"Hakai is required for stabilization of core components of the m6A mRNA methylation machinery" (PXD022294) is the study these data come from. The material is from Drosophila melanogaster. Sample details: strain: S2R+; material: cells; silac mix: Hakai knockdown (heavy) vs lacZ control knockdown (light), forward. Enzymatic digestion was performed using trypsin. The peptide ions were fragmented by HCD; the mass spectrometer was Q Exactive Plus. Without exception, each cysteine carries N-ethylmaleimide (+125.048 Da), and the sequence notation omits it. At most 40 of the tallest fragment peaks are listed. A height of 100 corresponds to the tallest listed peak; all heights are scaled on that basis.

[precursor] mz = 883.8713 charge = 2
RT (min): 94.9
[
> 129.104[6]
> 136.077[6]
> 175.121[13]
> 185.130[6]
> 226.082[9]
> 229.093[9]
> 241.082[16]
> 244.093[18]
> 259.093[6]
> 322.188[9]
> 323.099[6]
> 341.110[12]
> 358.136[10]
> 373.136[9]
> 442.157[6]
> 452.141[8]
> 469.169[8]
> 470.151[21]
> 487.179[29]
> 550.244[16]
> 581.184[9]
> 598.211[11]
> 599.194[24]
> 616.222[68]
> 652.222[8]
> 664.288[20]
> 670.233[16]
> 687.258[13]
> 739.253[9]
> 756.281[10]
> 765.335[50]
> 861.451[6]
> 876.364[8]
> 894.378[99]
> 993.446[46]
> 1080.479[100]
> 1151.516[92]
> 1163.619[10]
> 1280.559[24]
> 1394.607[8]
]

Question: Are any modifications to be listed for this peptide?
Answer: Yep: acetylation on the N-terminus.

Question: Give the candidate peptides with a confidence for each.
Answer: [+42.0106]-SENNEASVETNCFR
Probability: 0.99

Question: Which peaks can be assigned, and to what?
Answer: 1080.479: y8 | 894.378: y6 | 1151.516: y9 | 616.222: b5 | 765.335: y5 | 993.446: y7 | 487.179: b4 | 1280.559: y10 | 599.194: b5-NH3 | 470.151: b4-NH3 | 664.288: y4 | 244.093: int(EN) | 550.244: y3 | 241.082: b2-H2O | 670.233: b6-NH3 | 687.258: b6 | 175.121: y1 | 598.211: b5-H2O | 358.136: int(ENN) | 756.281: b7-H2O | 226.082: int(EN-H2O) | 322.188: y2 | 373.136: b3 | 229.093: int(NN) | 876.364: y6-H2O | 469.169: b4-H2O | 1394.607: y11 | 259.093: b2